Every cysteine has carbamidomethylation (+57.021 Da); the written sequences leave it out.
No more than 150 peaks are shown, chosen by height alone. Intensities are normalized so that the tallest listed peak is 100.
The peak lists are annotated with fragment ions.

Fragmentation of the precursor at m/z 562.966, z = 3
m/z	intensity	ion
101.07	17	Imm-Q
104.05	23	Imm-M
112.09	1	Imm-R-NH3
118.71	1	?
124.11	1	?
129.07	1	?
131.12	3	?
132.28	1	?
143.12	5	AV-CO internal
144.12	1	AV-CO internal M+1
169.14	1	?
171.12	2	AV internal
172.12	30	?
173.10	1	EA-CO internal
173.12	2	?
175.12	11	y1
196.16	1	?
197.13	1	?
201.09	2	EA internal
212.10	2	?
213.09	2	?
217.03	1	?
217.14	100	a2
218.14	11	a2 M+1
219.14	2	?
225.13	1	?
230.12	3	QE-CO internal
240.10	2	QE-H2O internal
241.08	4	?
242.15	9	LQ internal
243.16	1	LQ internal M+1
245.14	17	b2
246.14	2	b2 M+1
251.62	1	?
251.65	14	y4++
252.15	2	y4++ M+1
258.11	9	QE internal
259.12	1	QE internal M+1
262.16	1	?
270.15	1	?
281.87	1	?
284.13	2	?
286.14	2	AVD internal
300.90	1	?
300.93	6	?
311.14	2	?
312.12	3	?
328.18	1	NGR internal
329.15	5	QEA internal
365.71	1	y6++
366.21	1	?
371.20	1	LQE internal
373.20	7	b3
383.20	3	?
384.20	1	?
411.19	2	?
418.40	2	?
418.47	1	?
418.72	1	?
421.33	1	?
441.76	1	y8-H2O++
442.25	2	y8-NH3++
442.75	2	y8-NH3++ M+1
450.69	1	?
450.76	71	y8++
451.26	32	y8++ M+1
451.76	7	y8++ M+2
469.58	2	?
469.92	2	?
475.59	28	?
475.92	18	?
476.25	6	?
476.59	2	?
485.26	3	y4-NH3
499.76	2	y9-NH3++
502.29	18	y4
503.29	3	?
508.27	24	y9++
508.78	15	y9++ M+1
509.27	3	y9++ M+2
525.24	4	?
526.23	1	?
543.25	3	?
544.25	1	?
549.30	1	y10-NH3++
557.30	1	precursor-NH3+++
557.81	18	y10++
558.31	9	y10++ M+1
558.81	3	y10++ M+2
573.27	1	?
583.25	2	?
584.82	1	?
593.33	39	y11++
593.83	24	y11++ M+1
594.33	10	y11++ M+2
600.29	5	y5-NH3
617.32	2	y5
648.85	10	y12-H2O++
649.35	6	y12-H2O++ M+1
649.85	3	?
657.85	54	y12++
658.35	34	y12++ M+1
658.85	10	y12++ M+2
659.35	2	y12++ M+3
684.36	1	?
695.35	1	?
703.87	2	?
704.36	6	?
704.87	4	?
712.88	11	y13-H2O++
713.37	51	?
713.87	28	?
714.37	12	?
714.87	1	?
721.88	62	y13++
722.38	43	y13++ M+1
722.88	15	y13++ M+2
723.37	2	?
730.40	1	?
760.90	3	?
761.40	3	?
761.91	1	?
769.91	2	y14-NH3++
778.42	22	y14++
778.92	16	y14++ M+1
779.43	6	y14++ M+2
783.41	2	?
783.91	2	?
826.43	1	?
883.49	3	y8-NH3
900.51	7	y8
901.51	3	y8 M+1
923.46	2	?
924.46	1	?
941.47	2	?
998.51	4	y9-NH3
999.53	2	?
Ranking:
  MLQEAVDGLIDNGRR (99%)
Theoretical neutral mass: 1685.8519 Da
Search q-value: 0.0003
Taxon: Brochothrix thermosphacta
Neutral mass: 1685.876 Da

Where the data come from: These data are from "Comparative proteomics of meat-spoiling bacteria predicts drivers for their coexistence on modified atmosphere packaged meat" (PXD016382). Sample details: material: bacterial cells; medium: meat simulation medium; time: exponential growth phase. Proteins were proteolysed with trypsin. Mass spectrometer Q Exactive HF-X, fragmentation HCD.